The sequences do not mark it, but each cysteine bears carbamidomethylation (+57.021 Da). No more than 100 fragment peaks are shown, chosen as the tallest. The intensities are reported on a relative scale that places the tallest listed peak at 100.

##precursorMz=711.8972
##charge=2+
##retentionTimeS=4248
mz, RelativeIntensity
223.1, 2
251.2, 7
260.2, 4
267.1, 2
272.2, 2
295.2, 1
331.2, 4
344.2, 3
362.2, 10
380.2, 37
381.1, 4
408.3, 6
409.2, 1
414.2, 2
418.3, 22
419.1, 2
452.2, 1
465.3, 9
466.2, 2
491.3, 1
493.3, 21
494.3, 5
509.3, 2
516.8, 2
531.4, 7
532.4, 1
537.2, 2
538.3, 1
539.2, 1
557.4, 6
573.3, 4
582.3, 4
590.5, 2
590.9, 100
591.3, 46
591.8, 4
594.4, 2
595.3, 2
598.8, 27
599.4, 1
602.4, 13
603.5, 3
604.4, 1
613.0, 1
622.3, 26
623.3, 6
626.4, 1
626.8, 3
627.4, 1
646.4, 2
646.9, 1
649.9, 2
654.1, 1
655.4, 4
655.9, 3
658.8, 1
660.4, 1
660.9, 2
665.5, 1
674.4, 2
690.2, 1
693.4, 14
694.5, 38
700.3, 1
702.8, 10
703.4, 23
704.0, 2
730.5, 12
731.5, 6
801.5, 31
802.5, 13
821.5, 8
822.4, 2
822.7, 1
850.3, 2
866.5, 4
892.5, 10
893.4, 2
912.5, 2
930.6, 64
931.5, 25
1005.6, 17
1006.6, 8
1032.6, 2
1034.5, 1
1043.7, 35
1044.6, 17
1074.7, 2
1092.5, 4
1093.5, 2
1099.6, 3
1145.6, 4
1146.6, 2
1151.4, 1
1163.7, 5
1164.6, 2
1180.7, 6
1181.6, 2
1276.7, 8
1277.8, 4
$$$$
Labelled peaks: 590.9 y11^2; 930.6 y9; 380.2 b3; 1043.7 y10; 801.5 y8; 622.3 b5; 931.5 y9 13C; 418.3 y4; 493.3 b4; 1005.6 b9; 1044.6 y10 13C; 693.4 b6; 802.5 y8 13C; 602.4 y6; 730.5 y7; 362.2 b3-H2O; 702.8 prec-H2O^2; 892.5 b8; 465.3 a4; 821.5 b7; 1006.6 b9 13C; 1276.7 b12; 531.4 y5; 623.3 b5 13C; 731.5 y7 13C; 1180.7 y11; 494.3 b4 13C; 655.4 y12^2; 381.1 b3 13C; 1145.6 b11-H2O; 1277.8 b12 13C; 331.2 y3; 1092.5 b10; 260.2 y2; 603.5 y6 13C; 594.4 a5; 419.1 y4 13C; 893.4 b8 13C; 1181.6 y11 13C; 1093.5 b10 13C; 822.4 b7 13C; 532.4 y5 13C
ID: LEHLEAQAISALK (confidence 99%)
Mods: none
Molecular formula: C63H107N17O20
Calculated mass: 1421.7878 Da
Error: -5.6 ppm
Explained intensity: 70%
Bonds covered: 12 of 12
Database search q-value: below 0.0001
Protein match: Thioredoxin domain-containing protein (AB1Y20_000819, A0AB34K6I6)
Species: Prymnesium parvum
Precursor neutral mass: 1421.780 Da

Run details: Material from Prymnesium parvum was analysed. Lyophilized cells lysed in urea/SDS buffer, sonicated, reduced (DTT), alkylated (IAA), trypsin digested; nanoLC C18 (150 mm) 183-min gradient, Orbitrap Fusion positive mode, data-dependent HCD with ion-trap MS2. Peptides were produced with trypsin as the protease. Peptides were fragmented with CID and the spectra were recorded on Orbitrap Fusion. The fragment scans are low resolution (about ±0.5 m/z).